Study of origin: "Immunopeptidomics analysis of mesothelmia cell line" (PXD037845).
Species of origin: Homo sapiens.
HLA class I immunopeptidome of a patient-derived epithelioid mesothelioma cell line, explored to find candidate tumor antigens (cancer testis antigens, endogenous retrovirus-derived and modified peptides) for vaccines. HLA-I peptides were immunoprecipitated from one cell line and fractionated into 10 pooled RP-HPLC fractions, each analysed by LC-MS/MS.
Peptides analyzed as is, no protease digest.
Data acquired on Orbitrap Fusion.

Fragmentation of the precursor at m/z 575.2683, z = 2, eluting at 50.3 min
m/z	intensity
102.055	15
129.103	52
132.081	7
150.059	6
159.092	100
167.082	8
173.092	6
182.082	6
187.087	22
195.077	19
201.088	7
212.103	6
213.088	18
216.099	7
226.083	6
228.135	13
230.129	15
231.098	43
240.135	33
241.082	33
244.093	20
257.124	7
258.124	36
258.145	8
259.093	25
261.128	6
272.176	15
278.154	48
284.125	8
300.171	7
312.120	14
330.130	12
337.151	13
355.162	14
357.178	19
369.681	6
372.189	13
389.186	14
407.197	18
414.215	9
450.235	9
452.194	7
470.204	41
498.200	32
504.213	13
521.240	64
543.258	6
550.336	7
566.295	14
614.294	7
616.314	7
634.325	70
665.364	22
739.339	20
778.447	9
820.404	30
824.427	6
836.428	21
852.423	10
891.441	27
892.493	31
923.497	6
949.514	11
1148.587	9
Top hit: EEAWINEKM, 99%
Modified residues: none
Theoretical neutral mass: 1148.5172 Da
Explained intensity: 65%
Cleavages seen: 7 of 8
Source protein: Spectrin alpha chain, non-erythrocytic 1 (SPTAN1, Q13813)
Residues: 1882-1890
Species: Homo sapiens
Neutral mass: 1148.522 Da
Fragment assignments:
W immonium	159.092
y5	634.325
y4	521.240
y2	278.154
a2	231.098
internal-AW	258.124
b2-H2O	241.082
internal-EK-H2O	240.135
b4-H2O	498.200
y6	820.404
y7	891.441
b2	259.093
internal-NE	244.093
internal-INE	357.178
y3	407.197
a1	102.055
internal-AW-CO	230.129
internal-WI-CO	272.176
b3-H2O	312.120
y3-H2O	389.186
internal-NEK	372.189
y4-NH3	504.213
internal-IN	228.135
b3	330.130
internal-WIN	414.215
internal-EK	258.145
internal-NE-CO	216.099
internal-EA	201.088
internal-WI	300.171
y5-H2O	616.314
internal-WINE	543.258
y1	150.059
internal-NE-H2O	226.083
internal-EA-CO	173.092